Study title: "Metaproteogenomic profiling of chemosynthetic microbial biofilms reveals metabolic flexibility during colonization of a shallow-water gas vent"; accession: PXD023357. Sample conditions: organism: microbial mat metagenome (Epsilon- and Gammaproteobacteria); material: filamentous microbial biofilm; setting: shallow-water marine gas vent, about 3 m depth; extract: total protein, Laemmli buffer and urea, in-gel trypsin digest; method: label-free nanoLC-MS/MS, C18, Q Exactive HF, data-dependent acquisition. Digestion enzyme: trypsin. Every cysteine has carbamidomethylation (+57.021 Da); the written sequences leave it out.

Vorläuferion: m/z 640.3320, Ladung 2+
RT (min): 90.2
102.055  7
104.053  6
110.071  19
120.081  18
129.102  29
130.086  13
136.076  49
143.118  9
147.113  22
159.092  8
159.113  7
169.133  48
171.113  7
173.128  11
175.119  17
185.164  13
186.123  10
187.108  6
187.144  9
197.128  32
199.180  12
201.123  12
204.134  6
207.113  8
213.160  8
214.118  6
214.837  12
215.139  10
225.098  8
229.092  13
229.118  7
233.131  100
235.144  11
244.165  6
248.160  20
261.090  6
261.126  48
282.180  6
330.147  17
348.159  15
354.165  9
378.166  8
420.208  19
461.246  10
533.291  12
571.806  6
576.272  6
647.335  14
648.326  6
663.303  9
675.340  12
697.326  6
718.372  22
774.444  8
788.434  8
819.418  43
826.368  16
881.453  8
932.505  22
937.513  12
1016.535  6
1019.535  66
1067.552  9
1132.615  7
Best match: M[Oxidation]LSITANLGDTK
Confidence in the match: 99%
Modified residues: oxidation on M1 | Molecular formula: C53H94N14O20S | Calculated mass: 1278.6490 Da | Error: +0.4 ppm | Matched intensity: 57% | Backbone bonds with an ion: 10 of 11 | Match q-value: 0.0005 | Precursor neutral mass: 1278.649 Da | Order not fixed by the main ion series: G9-D10
Labelled peaks: 104.053 (immonium M); 129.102 (y1-H2O); 130.086 (y1-NH3); 143.118 (int LG-CO); 147.113 (y1); 171.113 (int LG); 173.128 (int LS-CO); 187.144 (int IT-CO); 197.128 (b2-CH4SO); 201.123 (int LS); 215.139 (int IT); 233.131 (a2); 248.160 (y2); 261.126 (b2); 330.147 (b3-H2O); 348.159 (b3); 420.208 (y4); 461.246 (b4); 533.291 (y5); 647.335 (y6); 718.372 (y7); 819.418 (y8); 932.505 (y9); 1019.535 (y10); 1132.615 (y11)